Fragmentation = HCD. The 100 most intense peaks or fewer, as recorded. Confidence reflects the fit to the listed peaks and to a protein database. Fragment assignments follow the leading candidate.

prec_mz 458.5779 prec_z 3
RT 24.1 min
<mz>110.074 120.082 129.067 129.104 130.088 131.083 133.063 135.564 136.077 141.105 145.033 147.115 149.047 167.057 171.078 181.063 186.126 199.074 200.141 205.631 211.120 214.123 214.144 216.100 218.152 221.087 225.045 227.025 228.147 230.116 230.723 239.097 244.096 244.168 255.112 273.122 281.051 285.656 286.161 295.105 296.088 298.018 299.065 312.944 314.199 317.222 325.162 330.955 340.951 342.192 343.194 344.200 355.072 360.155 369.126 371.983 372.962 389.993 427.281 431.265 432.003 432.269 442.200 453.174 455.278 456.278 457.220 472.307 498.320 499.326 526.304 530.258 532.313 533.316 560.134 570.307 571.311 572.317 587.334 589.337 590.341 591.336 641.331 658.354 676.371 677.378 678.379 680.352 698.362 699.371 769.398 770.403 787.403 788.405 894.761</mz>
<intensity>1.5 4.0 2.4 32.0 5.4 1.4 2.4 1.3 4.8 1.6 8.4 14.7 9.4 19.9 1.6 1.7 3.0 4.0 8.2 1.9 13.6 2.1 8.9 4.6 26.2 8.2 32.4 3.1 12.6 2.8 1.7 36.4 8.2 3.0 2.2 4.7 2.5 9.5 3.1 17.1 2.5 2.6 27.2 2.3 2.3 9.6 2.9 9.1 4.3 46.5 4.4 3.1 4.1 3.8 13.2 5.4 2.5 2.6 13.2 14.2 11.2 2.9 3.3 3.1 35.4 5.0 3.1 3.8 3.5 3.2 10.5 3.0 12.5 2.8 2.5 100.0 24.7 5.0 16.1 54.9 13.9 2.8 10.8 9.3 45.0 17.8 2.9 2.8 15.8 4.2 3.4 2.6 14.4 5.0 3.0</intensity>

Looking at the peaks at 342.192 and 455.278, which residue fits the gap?
Subtraction gives 113.086, which matches the residue mass of leucine or isoleucine (L/I) (113.084).

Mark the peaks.
y1 = 147.115, y2 = 218.152, y3 = 317.222, y4 = 431.265, y5 = 532.313, y6 = 589.337, y7 = 676.371, b2 = 228.147, b3 = 342.192, b4 = 455.278, b5 = 570.307, b5++ = 285.656, b6 = 698.362, y1-H2O = 129.104, y1-NH3 = 130.088, y2-H2O = 200.141, y7-H2O = 658.354, y8-NH3 = 787.403, b2-NH3 = 211.120, b3-NH3 = 325.162, b6-H2O = 680.352, a3 = 314.199, a4 = 427.281, internal NV-CO = 186.126, internal NV = 214.123, internal QS = 216.100, internal DQ = 244.096, internal QSG-H2O = 255.112, internal QSG = 273.122, internal SGTN = 360.155, b5++ isotope = 286.161, b3 isotope = 343.194, y4 isotope = 432.269, b4 isotope = 456.278, y5 isotope = 533.316, b5 isotope = 571.311, b5 2nd isotope = 572.317, y6 isotope = 590.341, y7 isotope = 677.378, y7 2nd isotope = 678.379, b6 isotope = 699.371, y8-NH3 isotope = 788.405

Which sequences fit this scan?
ARNLDQSGTNVAK - high, 99%

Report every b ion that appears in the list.
b2, b3, b4, b5 and b6.